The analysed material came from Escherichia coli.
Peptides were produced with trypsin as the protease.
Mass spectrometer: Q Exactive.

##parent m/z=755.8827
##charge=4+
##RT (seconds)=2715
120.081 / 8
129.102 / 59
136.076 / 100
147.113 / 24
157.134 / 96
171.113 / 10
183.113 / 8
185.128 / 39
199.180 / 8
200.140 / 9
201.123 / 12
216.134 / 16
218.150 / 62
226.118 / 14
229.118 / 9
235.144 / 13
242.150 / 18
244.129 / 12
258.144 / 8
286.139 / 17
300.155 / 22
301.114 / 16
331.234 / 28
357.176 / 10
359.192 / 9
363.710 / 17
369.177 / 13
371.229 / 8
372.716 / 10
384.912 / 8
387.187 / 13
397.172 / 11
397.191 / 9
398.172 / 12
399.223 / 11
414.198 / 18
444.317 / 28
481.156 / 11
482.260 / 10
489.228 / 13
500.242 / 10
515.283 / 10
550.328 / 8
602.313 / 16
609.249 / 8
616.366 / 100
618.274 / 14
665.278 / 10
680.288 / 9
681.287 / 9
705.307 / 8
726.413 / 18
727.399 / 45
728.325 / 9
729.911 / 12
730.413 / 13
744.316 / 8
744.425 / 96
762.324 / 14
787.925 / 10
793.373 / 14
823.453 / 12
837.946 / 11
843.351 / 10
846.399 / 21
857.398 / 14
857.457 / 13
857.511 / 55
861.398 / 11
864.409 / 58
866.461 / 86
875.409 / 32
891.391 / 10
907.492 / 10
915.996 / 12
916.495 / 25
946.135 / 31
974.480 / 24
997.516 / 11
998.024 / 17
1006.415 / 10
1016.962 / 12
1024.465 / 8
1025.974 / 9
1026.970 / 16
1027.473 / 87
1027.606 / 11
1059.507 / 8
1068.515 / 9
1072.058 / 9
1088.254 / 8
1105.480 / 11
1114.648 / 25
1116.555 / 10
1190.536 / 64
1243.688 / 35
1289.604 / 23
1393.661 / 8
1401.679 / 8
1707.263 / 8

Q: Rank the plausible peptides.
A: ALDSYDKAYYVGTDSKESGIIQGDLIAK
ID confidence: confident, 99%
Next best: nothing close

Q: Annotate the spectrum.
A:
- 147.11: y1
- 218.15: y2
- 331.23: y3
- 444.32: y4
- 616.37: y6
- 744.43: y7
- 372.72: y7++
- 857.51: y8
- 1027.61: y10
- 1114.65: y11
- 1243.69: y12
- 729.91: y14++
- 837.95: y16++
- 866.46: y17++
- 916.00: y18++
- 997.52: y19++
- 946.14: y26+++
- 185.13: b2
- 300.16: b3
- 387.19: b4
- 665.28: b6
- 793.37: b7
- 397.19: b7++
- 864.41: b8
- 1027.47: b9
- 1190.54: b10
- 1289.60: b11
- 1025.97: b19++
- 129.10: y1-H2O
- 200.14: y2-H2O
- 201.12: y2-NH3
- 726.41: y7-H2O
- 727.40: y7-NH3
- 363.71: y7-H2O++
- 857.46: y17-H2O++
- 369.18: b4-H2O
- 846.40: b8-H2O
- 1016.96: b19-H2O++
- 1393.66: b26-NH3++
- 157.13: a2
- 359.19: a4
- 171.11: internal-GI
- 216.13: internal-SK
- 229.12: internal-LD
- 242.15: internal-IQ
- 244.13: internal-DK
- 258.14: internal-KE
- 286.14: internal-GDL
- 301.11: internal-QGD
- 371.23: internal-SGII
- 398.17: internal-AYY
- 399.22: internal-GDLI
- 414.20: internal-IQGD
- 481.16: internal-DSYD
- 136.08: imm. Y
- 730.41: y14++ 13C
- 916.50: y18++ 13C
- 998.02: y19++ 13C

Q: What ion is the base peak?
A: m/z 136.076 is labelled imm. Y, which refers to the immonium ion of tyrosine.

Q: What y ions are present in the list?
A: y1, y2, y3, y4, y6, y7, y8, y10, y11, y12, y14, y16, y17, y18, y19 and y26.